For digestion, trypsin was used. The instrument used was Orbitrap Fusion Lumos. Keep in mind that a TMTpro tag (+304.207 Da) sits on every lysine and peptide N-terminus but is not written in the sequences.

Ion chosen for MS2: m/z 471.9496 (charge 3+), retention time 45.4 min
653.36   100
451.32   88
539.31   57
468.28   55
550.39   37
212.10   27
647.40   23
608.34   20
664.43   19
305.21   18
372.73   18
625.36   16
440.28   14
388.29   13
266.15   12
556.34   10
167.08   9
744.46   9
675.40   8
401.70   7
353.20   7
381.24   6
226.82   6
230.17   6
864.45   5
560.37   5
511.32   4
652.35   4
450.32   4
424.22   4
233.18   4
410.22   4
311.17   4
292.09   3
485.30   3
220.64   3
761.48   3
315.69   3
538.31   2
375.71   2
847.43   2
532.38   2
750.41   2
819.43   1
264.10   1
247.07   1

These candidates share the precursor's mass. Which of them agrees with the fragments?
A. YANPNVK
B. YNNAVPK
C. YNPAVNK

A (YANPNVK). Matched b and y ions by option: 10 for A, 2 for B and 4 for C.

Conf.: 99%
Annotation: 451.32: y1, 550.39: y2, 664.43: y3, 761.48: y4, 381.24: y4^2+, 468.28: b1, 539.31: b2, 653.36: b3, 750.41: b4, 864.45: b5, 532.38: y2-18, 647.40: y3-17, 744.46: y4-17, 372.73: y4-17^2+, 847.43: b5-17, 440.28: a1, 511.32: a2, 625.36: a3, 212.10: internal-NP, 311.17: internal-PNV, 305.21: whole tag